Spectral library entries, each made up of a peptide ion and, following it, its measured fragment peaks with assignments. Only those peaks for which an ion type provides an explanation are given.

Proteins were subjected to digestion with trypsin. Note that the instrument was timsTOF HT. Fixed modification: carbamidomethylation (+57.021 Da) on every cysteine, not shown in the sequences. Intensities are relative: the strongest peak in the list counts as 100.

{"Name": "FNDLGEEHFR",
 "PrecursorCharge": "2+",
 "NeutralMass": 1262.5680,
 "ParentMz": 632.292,
 "productMz": [120.081, 202.082, 230.077, 234.123, 245.092, 249.098, 262.119, 267.109, 286.142, 300.156, 305.161, 322.188, 343.162, 359.134, 360.120, 377.146, 400.182, 442.221, 453.174, 459.247, 473.207, 550.244, 570.278, 588.289, 699.322, 717.330, 757.333, 774.352, 887.435, 1002.464, 1116.511],
 "abundance": [4, 18, 34, 28, 42, 2, 66, 5, 3, 2, 7, 37, 11, 3, 33, 100, 2, 4, 3, 26, 1, 2, 2, 16, 2, 8, 2, 45, 16, 12, 5],
 "annotation": ["Imm-F", "ND-CO internal", "ND internal", "a2", "b2-NH3", "EH-H2O internal", "b2", "EH internal", "DLG internal", "LGE internal", "y2-NH3", "y2", "NDL internal", "b3-H2O", "b3-NH3", "b3", "NDLG internal", "y3-NH3", "GEEH internal", "y3", "b4-NH3", "y9-NH3²⁺", "y4-H2O", "y4", "y5-H2O", "y5", "y6-NH3", "y6", "y7", "y8", "y9"]}
Confidence in the match: high, 99%

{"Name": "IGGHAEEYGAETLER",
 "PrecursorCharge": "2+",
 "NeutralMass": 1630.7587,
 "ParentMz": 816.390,
 "productMz": [252.110, 266.126, 287.135, 304.164, 323.147, 337.199, 365.194, 395.169, 400.220, 417.248, 436.232, 467.189, 518.296, 537.281, 565.274, 647.336, 694.318, 775.397, 938.459, 1067.505, 1196.545, 1267.582, 1404.644, 1461.667, 1518.679, 1631.767],
 "abundance": [45, 18, 8, 12, 34, 100, 68, 5, 5, 5, 42, 5, 14, 6, 15, 3, 6, 12, 9, 4, 5, 5, 14, 5, 10, 12],
 "annotation": ["GGH internal", "GHA internal", "y2-NH3", "y2", "GGHA internal", "a4", "b4", "GHAE internal", "y3-NH3", "y3", "b5", "HAEE internal", "y4", "a6", "b6", "y5", "b7", "y7", "y8", "y9", "y10", "y11", "y12", "y13", "y14", "prec"]}
Confidence in the match: high, 99%

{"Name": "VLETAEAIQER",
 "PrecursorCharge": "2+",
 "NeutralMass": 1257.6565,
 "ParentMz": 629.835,
 "productMz": [72.080, 86.096, 185.164, 213.161, 302.135, 304.159, 342.199, 432.219, 545.293, 616.343, 745.379, 917.457],
 "abundance": [8, 11, 13, 100, 38, 16, 20, 20, 12, 10, 21, 8],
 "annotation": ["Imm-V", "Imm-L/I", "a2", "b2", "ETA internal", "y2", "b3", "y3", "y4", "y5", "y6", "y8"]}
Confidence in the match: high, 99%

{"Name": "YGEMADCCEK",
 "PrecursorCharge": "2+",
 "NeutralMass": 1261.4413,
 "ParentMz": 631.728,
 "productMz": [136.075, 221.092, 290.081, 350.138, 436.182, 711.235, 782.278],
 "abundance": [25, 100, 16, 50, 29, 10, 17],
 "annotation": ["Imm-Y", "b2", "CE internal", "b3", "y3", "y5", "y6"]}
Confidence in the match: high, 99%